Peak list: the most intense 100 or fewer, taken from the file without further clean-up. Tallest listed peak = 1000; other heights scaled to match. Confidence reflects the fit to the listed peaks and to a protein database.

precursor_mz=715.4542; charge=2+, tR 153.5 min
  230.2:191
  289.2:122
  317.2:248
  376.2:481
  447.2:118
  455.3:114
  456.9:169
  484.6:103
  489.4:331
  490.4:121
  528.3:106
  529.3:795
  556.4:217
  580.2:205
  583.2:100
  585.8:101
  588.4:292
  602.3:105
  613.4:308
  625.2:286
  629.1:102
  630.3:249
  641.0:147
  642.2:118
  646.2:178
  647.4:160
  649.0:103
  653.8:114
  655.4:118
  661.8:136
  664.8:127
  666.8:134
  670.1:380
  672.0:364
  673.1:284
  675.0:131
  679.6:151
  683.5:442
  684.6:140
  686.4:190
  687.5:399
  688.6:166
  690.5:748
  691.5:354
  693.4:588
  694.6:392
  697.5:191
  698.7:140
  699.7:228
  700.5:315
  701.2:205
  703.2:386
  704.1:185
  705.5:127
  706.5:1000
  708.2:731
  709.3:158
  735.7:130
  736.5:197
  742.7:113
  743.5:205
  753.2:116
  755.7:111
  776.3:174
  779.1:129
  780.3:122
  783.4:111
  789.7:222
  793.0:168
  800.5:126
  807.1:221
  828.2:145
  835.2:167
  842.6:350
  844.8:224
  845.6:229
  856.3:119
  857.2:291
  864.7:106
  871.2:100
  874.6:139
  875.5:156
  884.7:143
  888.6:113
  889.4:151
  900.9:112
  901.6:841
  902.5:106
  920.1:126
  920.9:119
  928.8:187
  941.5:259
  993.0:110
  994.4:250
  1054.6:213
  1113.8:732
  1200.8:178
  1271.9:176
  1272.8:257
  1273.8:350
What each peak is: y1 (376.2) | y2 (489.4) | y3 (588.4) | y4 (687.5) | y5 (800.5) | y6 (901.6) | y8 (1113.8) | b1 (317.2) | b3 (529.3) | b4 (630.3) | b5 (743.5) | b6 (842.6) | b7 (941.5) | b8 (1054.6) | a1 (289.2) | parent-H2O²⁺ (706.5) | y2 iso1 (490.4) | y4 iso1 (688.6) | y6 iso1 (902.5)
Putative IDs:
1. [TMT6plex]-SPDTLVVLK[TMT6plex] [0.99]
Modified residues: a TMT 6/10/11-plex tag on the N-terminus and a TMT 6/10/11-plex tag on K9; Elemental formula: C60[13C]8H118N12[15N]2O18; Monoisotopic mass: 1428.8958 Da; Precursor error: -1.3 ppm; Matched intensity: 30%; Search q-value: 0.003

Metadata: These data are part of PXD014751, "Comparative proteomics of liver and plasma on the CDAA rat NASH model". The sample derives from Rattus norvegicus. Recorded for this sample: strain: Han Wistar (RjHan:WI); time: 12 weeks on diet; diet: CDAA and CSAA animals mixed in one TMT plex. The proteins were cleaved with trypsin. Instrument: Orbitrap Fusion Lumos (fragmentation by CID). The fragment scans are low resolution (about ±0.5 m/z).